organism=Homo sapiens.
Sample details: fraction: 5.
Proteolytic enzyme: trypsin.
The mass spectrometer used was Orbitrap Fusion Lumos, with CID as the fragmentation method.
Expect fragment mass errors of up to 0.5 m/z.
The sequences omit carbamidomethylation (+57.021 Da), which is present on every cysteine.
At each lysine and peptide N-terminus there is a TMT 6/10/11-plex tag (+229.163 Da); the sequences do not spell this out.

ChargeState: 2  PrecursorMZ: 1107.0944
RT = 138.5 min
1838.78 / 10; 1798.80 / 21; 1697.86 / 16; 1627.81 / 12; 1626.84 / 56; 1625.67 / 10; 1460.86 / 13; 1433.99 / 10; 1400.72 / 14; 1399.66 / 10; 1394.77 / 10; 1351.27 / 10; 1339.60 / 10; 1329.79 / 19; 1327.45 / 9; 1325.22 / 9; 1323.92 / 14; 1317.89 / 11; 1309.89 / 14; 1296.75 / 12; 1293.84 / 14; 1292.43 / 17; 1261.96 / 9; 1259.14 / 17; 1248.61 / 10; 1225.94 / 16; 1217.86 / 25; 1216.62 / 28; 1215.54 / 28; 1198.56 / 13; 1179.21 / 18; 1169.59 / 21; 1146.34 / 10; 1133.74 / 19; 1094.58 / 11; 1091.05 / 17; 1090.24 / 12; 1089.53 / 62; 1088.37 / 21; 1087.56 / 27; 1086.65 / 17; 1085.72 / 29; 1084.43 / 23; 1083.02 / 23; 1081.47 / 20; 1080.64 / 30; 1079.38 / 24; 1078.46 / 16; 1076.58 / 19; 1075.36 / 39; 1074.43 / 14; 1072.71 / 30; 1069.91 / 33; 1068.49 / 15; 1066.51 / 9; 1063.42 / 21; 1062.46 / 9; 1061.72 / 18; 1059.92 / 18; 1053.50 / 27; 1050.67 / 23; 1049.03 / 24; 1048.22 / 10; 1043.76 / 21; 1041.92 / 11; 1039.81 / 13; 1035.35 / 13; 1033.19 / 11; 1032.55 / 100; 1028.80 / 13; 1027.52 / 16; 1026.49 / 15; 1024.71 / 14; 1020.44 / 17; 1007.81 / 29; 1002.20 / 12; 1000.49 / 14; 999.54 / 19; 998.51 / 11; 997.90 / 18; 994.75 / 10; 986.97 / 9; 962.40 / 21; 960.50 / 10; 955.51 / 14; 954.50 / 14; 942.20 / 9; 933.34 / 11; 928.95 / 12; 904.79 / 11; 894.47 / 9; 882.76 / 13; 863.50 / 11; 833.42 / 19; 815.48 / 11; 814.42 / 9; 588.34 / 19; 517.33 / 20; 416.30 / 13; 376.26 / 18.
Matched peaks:
- 376.26: y1
- 954.50: y6
- 1215.54: y8
- 1399.66: y10
- 1625.67: y12
- 416.30: b1
- 517.33: b2
- 588.34: b3
- 814.42: b5
- 998.51: b7
- 1094.58: b8-H2O
Rank 1: WTAPEAINFGCFTIK - high
Mods: only the fixed ones | Elemental formula: C98[13C]8H159N21[15N]2O26S | Calculated monoisotopic mass: 2212.1756 Da | Intensity explained: 9% | Bonds covered: 7 of 14 | Organism: Homo sapiens | Residues whose order the peaks leave open: P4-E5, A6-I7, N8-F9, G10-I14